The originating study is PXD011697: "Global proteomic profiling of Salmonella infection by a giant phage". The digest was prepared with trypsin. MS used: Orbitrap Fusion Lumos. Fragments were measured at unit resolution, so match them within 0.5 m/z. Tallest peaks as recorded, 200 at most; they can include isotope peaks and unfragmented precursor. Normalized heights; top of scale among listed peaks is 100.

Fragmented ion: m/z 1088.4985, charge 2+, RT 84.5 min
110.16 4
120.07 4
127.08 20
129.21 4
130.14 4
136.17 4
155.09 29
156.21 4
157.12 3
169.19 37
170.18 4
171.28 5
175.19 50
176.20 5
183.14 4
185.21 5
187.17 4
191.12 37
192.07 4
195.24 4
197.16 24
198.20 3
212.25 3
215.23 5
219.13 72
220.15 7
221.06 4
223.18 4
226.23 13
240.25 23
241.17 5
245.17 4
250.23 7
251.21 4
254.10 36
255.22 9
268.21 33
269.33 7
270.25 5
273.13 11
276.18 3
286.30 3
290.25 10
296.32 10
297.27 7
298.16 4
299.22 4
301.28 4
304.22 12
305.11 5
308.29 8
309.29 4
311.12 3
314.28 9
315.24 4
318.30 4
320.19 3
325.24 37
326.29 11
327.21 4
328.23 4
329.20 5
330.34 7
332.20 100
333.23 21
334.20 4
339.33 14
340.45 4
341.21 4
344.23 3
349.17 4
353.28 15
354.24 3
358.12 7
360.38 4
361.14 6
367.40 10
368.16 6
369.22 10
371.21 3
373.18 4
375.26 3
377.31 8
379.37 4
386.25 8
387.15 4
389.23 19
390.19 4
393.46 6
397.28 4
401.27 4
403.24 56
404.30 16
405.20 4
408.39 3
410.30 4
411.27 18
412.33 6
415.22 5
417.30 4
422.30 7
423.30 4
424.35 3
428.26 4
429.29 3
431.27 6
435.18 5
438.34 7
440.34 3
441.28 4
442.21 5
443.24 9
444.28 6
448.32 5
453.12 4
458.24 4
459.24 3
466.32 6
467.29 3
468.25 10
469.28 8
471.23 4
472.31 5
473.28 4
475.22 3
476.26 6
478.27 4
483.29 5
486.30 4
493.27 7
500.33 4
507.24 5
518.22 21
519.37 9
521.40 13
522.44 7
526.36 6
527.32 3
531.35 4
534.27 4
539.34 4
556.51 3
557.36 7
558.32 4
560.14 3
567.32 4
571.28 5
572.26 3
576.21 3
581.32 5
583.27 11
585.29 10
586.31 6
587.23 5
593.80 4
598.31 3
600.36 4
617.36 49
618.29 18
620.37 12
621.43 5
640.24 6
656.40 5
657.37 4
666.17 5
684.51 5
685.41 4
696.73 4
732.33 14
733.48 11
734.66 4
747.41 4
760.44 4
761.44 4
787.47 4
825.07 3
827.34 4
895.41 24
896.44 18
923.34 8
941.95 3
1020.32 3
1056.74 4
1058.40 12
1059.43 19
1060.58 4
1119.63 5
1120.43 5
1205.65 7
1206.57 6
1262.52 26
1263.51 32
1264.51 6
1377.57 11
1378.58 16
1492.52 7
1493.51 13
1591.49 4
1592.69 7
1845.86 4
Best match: M(ox)AIGPVVDN(deam)GFYYDVDLDR
Estimated probability: 90%
Chemical formula: C97H142N22O33S; Mass error: -0.3 ppm; Explained intensity: 38%; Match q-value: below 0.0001; Measured neutral mass: 2174.982 Da; Residues the ladder does not order: M1-A2, V7-D8
Marked peaks: 136.17 (imm Y), 175.19 (y1), 191.12 (a2), 219.13 (b2), 273.13 (y2-NH3), 290.25 (y2), 304.22 (a3), 314.28 (b3-H2O), 332.20 (b3), 371.21 (b4-H2O), 386.25 (y3-NH3), 389.23 (b4), 390.19 (b4 13C), 403.24 (y3), 404.30 (y3 13C), 458.24 (a5), 468.25 (b5-H2O), 486.30 (b5), 500.33 (y4-H2O), 518.22 (y4), 519.37 (y4 13C), 557.36 (a6), 567.32 (b6-H2O), 585.29 (b6), 600.36 (y5-NH3), 617.36 (y5), 618.29 (y5 13C), 656.40 (a7), 732.33 (y6), 895.41 (y7), 1058.40 (y8), 1205.65 (y9), 1206.57 (y9 13C), 1262.52 (y10), 1263.51 (b12-H2O), 1377.57 (y11)